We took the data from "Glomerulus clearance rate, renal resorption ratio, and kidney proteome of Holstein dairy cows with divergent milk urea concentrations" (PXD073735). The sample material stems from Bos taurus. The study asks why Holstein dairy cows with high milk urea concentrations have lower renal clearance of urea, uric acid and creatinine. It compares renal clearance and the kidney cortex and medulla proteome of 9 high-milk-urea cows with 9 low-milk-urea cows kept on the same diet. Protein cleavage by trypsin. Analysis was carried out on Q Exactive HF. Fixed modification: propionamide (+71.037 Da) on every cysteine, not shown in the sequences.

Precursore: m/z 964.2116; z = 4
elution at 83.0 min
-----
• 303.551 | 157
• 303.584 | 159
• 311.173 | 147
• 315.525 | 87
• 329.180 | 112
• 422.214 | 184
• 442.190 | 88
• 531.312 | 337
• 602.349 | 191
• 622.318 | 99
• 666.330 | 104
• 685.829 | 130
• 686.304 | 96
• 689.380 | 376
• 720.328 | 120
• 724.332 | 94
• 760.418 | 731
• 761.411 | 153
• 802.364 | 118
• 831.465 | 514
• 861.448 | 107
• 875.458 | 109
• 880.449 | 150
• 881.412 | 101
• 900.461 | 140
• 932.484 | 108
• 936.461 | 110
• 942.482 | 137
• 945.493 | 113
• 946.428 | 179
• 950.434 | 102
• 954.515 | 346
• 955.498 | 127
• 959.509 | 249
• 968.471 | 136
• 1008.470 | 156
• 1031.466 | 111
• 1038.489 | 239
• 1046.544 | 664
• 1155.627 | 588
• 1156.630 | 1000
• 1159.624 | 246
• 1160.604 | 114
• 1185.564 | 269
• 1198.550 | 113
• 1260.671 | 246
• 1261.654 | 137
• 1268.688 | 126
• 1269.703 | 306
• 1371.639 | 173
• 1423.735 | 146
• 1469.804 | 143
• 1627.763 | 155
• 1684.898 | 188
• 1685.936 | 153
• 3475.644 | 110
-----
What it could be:
1) GVHQPFDVSAFNASYSDSGLFGFYTISQAASAGDVIK, 0.90
Chemical formula: C175H253N43O56
Calculated mass: 3852.8271 Da
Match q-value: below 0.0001
Order not shown by the fragments: G1-Q4, P5-F6, D7-A10, N12-A13, S14-F23, Q28-A29, G33-K37
Peak identities: 311.173 internal ISQ-H2O, 329.180 internal ISQ, 422.214 b4, 531.312 y5, 602.349 y6, 666.330 b6, 685.829 b13++, 689.380 y7, 720.328 b14-H2O++, 760.418 y8, 802.364 b15-NH3++, 942.482 y10-NH3, 950.434 b9-NH3, 959.509 y10, 1031.466 b20-H2O++, 1038.489 b10, 1046.544 y11, 1159.624 y12, 1185.564 b11, 1260.671 y13, 1423.735 y14